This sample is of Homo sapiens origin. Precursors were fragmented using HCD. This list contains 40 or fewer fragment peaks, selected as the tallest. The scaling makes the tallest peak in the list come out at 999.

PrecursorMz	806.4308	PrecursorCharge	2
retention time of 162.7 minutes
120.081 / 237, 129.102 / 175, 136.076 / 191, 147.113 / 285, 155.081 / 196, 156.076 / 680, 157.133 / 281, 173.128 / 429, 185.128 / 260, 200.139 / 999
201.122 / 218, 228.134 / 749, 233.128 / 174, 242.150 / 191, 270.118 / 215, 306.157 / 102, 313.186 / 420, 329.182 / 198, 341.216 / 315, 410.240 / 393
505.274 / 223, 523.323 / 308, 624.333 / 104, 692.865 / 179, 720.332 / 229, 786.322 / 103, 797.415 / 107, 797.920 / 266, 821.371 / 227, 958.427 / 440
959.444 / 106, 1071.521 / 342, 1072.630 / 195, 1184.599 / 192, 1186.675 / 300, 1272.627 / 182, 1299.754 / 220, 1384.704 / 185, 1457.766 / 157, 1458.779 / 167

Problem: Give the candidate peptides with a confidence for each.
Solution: NILSILHTYSSLNH
ID confidence: 0.99

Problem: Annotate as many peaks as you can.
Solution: 136.08 is immonium Y, 156.08 is y1, 173.13 is LS-CO internal, 200.14 is a2, 201.12 is LS internal, 228.13 is b2, 270.12 is y2, 341.22 is b3, 410.24 is b4-H2O, 523.32 is b5-H2O, 692.87 is y12^2+, 720.33 is y6, 797.42 is precursor-H2O^2+, 797.92 is precursor-NH3^2+, 821.37 is y7, 958.43 is y8, 1071.52 is y9, 1184.60 is y10, 1384.70 is y12

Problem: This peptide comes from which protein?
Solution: FAST kinase domain-containing protein 2, mitochondrial (FASTKD2, Q9NYY8), residues 455 to 468.

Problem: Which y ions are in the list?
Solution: y1, y2, y6, y7, y8, y9, y10 and y12.

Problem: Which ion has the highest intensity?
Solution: m/z 200.139 = a2; the first 2 residues (NI), charge 1+, minus CO.